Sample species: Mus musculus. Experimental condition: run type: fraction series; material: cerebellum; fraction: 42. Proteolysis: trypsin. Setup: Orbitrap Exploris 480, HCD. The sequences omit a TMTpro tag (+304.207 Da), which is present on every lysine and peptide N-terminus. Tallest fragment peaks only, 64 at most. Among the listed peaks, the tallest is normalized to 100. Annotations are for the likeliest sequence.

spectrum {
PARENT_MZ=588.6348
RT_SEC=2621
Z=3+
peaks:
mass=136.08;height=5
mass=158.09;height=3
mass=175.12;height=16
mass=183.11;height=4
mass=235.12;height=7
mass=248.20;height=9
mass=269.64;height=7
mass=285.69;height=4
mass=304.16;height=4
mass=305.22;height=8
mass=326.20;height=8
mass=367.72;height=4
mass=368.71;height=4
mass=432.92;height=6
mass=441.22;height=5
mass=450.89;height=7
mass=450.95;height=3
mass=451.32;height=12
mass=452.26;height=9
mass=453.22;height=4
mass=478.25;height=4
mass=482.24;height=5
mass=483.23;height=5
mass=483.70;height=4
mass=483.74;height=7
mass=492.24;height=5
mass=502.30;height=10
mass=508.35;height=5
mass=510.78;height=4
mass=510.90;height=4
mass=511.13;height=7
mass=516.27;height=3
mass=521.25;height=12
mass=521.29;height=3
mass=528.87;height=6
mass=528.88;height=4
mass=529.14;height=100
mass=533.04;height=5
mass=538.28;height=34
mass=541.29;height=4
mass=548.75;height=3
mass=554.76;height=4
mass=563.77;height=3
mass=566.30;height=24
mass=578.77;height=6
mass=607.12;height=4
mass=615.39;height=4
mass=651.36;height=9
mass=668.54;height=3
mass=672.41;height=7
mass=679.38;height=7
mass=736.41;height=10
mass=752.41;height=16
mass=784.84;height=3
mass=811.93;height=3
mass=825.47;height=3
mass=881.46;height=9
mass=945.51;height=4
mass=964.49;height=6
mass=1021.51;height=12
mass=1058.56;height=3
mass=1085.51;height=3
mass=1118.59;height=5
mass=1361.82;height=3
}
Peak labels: 158.09 y1-NH3+, 175.12 y1+, 269.64 y4++, 304.16 y2+, 305.22 cleaved tag, 441.22 y3+, 452.26 b1+, 502.30 b2-CH4SO+, 521.25 y4-NH3+, 538.28 y4+, 566.30 b2+, 615.39 b3-CH4SO+, 651.36 y5+, 672.41 b4-CH4SO+, 679.38 b3+, 736.41 b4+, 752.41 y6+, 881.46 y7+, 964.49 y8-CH4SO+, 1021.51 y9-CH4SO+, 1085.51 y9+
Rank 1: M(+15.99)NIGM(+15.99)ETLPHER
Chance of being right: 0.99
Modifications: oxidation on M1 and oxidation on M5
Precursor mass error: +9.0 ppm
Bonds covered: 11 of 11
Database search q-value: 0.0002
Neutral mass: 1762.883 Da